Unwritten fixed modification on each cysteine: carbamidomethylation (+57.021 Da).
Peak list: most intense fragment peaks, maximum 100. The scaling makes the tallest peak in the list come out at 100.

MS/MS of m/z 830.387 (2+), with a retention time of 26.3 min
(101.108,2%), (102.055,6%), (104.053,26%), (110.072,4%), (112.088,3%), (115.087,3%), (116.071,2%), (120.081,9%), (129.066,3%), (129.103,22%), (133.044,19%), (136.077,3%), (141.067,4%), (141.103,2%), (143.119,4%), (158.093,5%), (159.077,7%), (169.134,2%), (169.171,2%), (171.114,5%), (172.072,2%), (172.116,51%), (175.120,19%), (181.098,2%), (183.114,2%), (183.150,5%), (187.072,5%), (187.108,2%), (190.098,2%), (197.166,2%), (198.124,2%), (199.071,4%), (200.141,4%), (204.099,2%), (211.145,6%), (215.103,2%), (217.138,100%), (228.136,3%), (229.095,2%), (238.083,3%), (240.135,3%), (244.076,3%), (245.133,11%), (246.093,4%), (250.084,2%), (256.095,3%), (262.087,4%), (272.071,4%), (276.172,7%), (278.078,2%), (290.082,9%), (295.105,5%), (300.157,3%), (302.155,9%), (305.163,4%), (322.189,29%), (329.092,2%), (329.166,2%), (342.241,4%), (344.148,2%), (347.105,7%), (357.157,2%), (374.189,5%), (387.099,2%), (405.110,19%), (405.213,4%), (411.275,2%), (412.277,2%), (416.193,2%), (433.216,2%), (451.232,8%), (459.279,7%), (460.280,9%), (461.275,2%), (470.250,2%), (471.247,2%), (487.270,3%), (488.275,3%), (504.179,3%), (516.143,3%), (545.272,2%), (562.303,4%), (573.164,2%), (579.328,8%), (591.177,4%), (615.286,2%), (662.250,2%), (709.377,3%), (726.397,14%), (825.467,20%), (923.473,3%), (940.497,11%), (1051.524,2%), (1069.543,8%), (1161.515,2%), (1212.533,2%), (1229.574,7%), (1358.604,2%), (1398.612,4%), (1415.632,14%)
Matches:
1) MIGECEDVFKEFR - very high, 99%
PTMs: only the fixed ones; Calculated mass: 1658.7433 Da; Share of listed intensity explained: 67%; Observed mass: 1658.759 Da; Order taken from the database: M1-I2
Fragment assignments: 101.108 imm(K); 102.055 imm(E); 104.053 imm(M); 112.088 imm(R-NH3); 120.081 imm(F); 133.044 imm(C(cam)); 143.119 int(IG-CO); 158.093 y1-NH3; 159.077 int(GE-CO); 171.114 int(IG); 175.120 y1; 187.072 int(GE); 187.108 int(DV-CO); 215.103 int(DV); 217.138 a2; 245.133 b2; 262.087 int(EC-CO); 272.071 int(EC-H2O); 276.172 int(FK); 290.082 int(EC); 300.157 int(IGE); 302.155 b3; 305.163 y2-NH3; 322.189 y2; 329.092 int(GEC-H2O); 344.148 int(EDV); 347.105 int(GEC); 387.099 int(CED-H2O); 405.110 int(CED); 405.213 int(FKE); 451.232 y3; 504.179 int(CEDV); 562.303 y4-NH3; 579.328 y4; 615.286 y9^2; 709.377 y5-NH3; 726.397 y5; 825.467 y6; 923.473 y7-NH3; 940.497 y7; 1051.524 y8-H2O; 1069.543 y8; 1212.533 y9-NH3; 1229.574 y9; 1358.604 y10; 1398.612 y11-NH3; 1415.632 y11

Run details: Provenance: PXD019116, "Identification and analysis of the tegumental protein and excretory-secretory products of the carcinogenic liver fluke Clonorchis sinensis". Species in the dataset: Rattus norvegicus and Clonorchis sinensis. Sample conditions: time: adult stage. Protease used: trypsin. Mass spectrometer used: LTQ Orbitrap Elite.